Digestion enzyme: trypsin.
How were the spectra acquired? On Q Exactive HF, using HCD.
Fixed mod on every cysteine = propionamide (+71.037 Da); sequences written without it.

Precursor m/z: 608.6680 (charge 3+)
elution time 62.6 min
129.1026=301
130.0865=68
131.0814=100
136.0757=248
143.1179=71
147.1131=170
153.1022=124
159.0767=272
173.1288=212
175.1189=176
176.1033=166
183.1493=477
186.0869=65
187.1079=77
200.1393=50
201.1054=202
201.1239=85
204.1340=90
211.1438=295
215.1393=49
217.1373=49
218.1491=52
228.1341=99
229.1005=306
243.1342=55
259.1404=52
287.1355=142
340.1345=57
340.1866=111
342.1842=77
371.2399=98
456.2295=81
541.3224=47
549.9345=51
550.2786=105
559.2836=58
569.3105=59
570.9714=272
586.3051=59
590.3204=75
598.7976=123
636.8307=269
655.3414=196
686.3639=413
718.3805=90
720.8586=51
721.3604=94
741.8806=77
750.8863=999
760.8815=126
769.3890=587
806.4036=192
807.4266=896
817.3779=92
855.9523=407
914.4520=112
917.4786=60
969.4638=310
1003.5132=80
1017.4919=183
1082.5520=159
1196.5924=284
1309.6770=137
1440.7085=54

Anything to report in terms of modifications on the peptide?
Modifications to report: none.

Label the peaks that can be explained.
- y1, 175.1189
- y3, 371.2399
- y8, 914.4520
- y10^2, 586.3051
- y11^2, 636.8307
- y12^2, 686.3639
- y13^2, 750.8863
- y14^2, 807.4266
- y15^2, 855.9523
- y15^3, 570.9714
- b2, 211.1438
- y13-H2O^2, 741.8806
- b13-H2O^2, 718.3805
- a2, 183.1493
- int PLE, 340.1866

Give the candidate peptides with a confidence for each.
LPLEVTTRPSTEEPVR
ID confidence: secure, 99%
Alternative assignments: -